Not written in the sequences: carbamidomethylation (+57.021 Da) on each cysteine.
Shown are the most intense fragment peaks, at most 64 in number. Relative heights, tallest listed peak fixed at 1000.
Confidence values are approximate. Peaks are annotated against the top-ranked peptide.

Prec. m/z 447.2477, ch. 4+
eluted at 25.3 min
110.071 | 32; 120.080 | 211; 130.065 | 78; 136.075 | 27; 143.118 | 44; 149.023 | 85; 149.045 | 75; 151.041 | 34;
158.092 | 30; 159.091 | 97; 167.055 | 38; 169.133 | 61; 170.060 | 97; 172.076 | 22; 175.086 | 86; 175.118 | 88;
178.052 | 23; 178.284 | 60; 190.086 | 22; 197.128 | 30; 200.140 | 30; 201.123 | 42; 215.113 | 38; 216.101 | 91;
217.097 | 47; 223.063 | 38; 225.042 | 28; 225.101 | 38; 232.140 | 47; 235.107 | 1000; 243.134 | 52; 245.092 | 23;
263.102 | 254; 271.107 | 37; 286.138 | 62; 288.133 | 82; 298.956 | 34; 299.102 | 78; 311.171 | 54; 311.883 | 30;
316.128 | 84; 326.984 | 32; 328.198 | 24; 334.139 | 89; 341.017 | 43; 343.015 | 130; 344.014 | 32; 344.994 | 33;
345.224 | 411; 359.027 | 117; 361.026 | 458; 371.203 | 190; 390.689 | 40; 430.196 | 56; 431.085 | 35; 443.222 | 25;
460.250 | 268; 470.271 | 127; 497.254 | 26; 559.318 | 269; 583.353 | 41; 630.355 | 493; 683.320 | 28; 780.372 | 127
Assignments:
| m/z | ion |
|---|---|
| 175.12 | y1 |
| 497.25 | y4 |
| 683.32 | y6 |
| 780.37 | y7 |
| 390.69 | y7++ |
| 371.20 | b3 |
| 470.27 | b4 |
| 583.35 | b5 |
| 158.09 | y1-NH3 |
| 120.08 | b2-NH3++ |
| 110.07 | imm H |
Match: RVDVIPVNLPGEHGQR
Assignment confidence: fairly high, 90%
Alternative assignments: nothing close
Modifications: none; Error: -1.6 ppm; Explained intensity: 14%; Cleavages seen: 7 of 15; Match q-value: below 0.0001; Taxon: Homo sapiens; Neutral mass: 1784.962 Da; Cleavage: one end was not made by the enzyme; Order not shown by the fragments: R1-D3, P6-L9, G11-E12, H13-Q15

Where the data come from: In terms of species, the sample is from Homo sapiens. Conditions of this sample: material: conditioned medium; strain: leader subpopulation. The protease used was trypsin. MS instrument: Thermo Orbitrap Fusion Lumos Tribrid | fragmentation: HCD.